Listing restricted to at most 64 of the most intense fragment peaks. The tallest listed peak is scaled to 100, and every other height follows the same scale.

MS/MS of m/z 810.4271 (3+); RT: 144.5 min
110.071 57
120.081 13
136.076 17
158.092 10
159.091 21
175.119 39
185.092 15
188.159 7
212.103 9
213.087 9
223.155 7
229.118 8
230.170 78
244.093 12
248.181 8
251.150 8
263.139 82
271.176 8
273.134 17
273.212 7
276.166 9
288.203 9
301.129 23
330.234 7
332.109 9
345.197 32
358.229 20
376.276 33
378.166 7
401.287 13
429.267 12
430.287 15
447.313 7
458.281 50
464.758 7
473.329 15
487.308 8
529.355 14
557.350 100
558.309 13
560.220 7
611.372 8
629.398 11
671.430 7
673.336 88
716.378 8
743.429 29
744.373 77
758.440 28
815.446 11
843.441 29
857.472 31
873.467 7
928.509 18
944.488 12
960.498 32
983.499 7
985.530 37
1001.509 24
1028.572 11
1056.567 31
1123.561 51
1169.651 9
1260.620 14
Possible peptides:
#1 [TMT6plex]-N[Deamidated]LVWNAGALHYSDEVEIIR 99%
Modifications: a TMT 6/10/11-plex tag on the N-terminus and deamidation on N1
Molecular formula: C107[13C]4H170N27[15N]O33
Share of listed intensity explained: 59%
Cleavages seen: 17 of 18
Observed mass: 2428.259 Da
Residues whose order the peaks leave open: V15-E16
Marked peaks:
m/z 110.07: imm. H
m/z 136.08: imm. Y
m/z 158.09: y1-NH3+
m/z 159.09: imm. W
m/z 175.12: y1+
m/z 223.16: int LH-CO
m/z 229.12: int EV
m/z 230.17: whole tag
m/z 251.15: int LH
m/z 271.18: y2-NH3+
m/z 273.13: int WN-CO
m/z 288.20: y2+
m/z 301.13: int WN
m/z 332.11: int SDE
m/z 345.20: b1+
m/z 401.29: y3+
m/z 430.29: a2+
m/z 458.28: b2+
m/z 529.36: a3+
m/z 557.35: b3+
m/z 629.40: y5+
m/z 743.43: b4+
m/z 758.44: y6+
m/z 857.47: b5+
m/z 873.47: y7+
m/z 928.51: b6+
m/z 960.50: y8+
m/z 985.53: b7+
m/z 1028.57: a8+
m/z 1056.57: b8+
m/z 1123.56: y9+
m/z 1169.65: b9+
m/z 1260.62: y10+

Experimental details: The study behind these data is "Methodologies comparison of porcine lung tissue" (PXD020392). Sample: Sus scrofa domesticus. The study compares lung proteomes of control pigs and pigs that breathed hydrogen sulfide, using this as a test case for MS2, SPS-MS3 and real-time-search MS3 acquisition of TMT-labelled peptides. All conditions are pooled in one TMT 11-plex, so each run holds a mix of control and H2S samples and differs only in acquisition method. The sample: material: lung tissue; tmt mix: control and hydrogen sulfide inhalation lung samples; fraction: fraction 4. Digestion protease: trypsin. Precursors were fragmented using HCD; instrument: Orbitrap Fusion Lumos.